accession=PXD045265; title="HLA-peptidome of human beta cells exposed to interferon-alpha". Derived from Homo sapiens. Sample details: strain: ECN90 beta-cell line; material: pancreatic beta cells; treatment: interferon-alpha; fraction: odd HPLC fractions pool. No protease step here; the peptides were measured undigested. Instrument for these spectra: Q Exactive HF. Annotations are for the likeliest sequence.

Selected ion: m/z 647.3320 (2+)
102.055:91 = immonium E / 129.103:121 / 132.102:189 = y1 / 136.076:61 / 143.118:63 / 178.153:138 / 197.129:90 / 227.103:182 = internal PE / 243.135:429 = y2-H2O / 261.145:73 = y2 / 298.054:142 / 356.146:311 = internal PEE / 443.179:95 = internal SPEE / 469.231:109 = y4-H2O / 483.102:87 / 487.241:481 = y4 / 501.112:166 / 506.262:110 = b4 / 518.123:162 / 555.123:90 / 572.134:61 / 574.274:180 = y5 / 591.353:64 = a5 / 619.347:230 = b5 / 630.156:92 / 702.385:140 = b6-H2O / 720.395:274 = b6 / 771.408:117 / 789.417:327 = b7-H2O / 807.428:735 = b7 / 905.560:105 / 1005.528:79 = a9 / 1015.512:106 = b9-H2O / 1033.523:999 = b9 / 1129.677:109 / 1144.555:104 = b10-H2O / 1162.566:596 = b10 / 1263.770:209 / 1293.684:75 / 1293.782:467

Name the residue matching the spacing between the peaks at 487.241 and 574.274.
Gap: 87.033 | Match: serine (S) | Residue mass: 87.032

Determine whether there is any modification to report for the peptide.
No reportable modification.

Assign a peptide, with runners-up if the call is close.
KETFLTSPEEL (99%)

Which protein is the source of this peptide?
Activator of 90 kDa heat shock protein ATPase homolog 1 (AHSA1, O95433), residues 212 to 222.